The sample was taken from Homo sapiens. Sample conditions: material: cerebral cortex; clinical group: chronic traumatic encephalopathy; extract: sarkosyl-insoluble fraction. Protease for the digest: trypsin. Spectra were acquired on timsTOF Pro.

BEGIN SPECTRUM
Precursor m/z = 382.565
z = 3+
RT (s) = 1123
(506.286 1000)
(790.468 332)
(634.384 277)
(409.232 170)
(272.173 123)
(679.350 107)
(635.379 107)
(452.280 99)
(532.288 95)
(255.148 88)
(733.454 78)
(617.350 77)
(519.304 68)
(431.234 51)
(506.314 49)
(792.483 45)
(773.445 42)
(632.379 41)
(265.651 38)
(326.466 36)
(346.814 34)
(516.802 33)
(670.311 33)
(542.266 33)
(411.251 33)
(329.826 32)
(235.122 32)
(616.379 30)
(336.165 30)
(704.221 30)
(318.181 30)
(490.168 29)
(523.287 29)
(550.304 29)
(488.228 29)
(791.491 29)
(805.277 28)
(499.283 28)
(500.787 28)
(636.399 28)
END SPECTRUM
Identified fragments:
- y2, 272.173
- y3, 409.232
- y4, 506.286
- y5, 634.384
- y6, 733.454
- y7, 790.468
- y8^2, 452.280
- y9^2, 516.802
- y2-NH3, 255.148
- y5-NH3, 617.350
- y7-NH3, 773.445
- PH internal, 235.122
Peptide: LELGVKPHPR
Confidence: high
Modified residues: none
Chemical formula: C52H88N16O13
Calculated monoisotopic mass: 1144.6717 Da
Cleavages seen: 8 of 9
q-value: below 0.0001
Source protein: Protein FAM171A2 (FAM171A2, A8MVW0)
Taxon: Homo sapiens
Measured neutral mass: 1144.673 Da